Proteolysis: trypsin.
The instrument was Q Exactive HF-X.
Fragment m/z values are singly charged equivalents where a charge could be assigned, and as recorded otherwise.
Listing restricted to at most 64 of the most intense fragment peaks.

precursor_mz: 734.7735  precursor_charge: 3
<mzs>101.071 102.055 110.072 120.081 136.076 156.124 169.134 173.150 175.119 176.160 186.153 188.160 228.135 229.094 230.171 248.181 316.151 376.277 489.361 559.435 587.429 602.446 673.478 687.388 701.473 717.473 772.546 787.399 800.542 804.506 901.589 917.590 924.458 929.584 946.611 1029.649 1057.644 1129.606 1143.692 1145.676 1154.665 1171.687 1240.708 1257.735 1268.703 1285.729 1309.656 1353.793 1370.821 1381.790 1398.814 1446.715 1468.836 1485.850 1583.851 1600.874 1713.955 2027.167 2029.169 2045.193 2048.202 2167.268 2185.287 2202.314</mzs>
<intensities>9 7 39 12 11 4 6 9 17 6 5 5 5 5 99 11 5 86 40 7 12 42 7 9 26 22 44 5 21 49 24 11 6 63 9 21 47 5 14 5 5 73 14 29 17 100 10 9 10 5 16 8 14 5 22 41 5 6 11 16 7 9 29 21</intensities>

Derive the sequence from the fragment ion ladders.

The precursor ion (m/z 734.7735, charge 3+) has a neutral mass of 2201.299 Da.

y fragments, read from the C-terminus, starting with one water and one proton (19.018):
y1 376.277: +357.259 = K(+229.16)
y2 489.361: +113.084 = L/I
y3 602.446: +113.085 = L/I
y4 717.473: +115.027 = D
y5 804.506: +87.033 = S
y6 917.590: +113.084 = L/I
y8 1145.676: +228.086 = possibly M + P, or N + N
What is left from the last y ion to MH+: 1056.63 = unidentified residues

b fragments, read from the N-terminus, starting with one proton (1.007):
b1 587.429: +586.422 = K(+229.16) with the terminal +229.16
b2 701.473: +114.044 = N
b3 800.542: +99.069 = V
b4 929.584: +129.042 = E
b5 1057.644: +128.060 = Q
b6 1171.687: +114.043 = N
b7 1285.729: +114.042 = N
b8 1398.814: +113.085 = L/I
b9 1485.850: +87.036 = S
b10 1600.874: +115.024 = D
b11 1713.955: +113.081 = L/I
Last b ion to MH+ minus water: 470.34 = possibly K(+229.16) + L/I

Peptide match (tmt)-K(tmt)NVEQNNLSDLIK(tmt); calc. mass 2201.299 Da. These steps cannot tell L from I.

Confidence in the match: secure, 99%
Marked peaks: [(101.071, "Imm-Q"), (102.055, "Imm-E"), (228.135, "internal NL"), (229.094, "internal NN"), (230.171, "intact tag"), (316.151, "internal LSD"), (376.277, "y1"), (489.361, "y2"), (559.435, "a1"), (587.429, "b1"), (602.446, "y3"), (673.478, "a2"), (701.473, "b2"), (717.473, "y4"), (772.546, "a3"), (800.542, "b3"), (804.506, "y5"), (901.589, "a4"), (917.590, "y6"), (929.584, "b4"), (1029.649, "a5"), (1057.644, "b5"), (1143.692, "a6"), (1145.676, "y8"), (1154.665, "b6-NH3"), (1171.687, "b6"), (1257.735, "a7"), (1268.703, "b7-NH3"), (1285.729, "b7"), (1370.821, "a8"), (1381.790, "b8-NH3"), (1398.814, "b8"), (1485.850, "b9"), (1583.851, "b10-NH3"), (1600.874, "b10"), (1713.955, "b11"), (2202.314, "precursor")]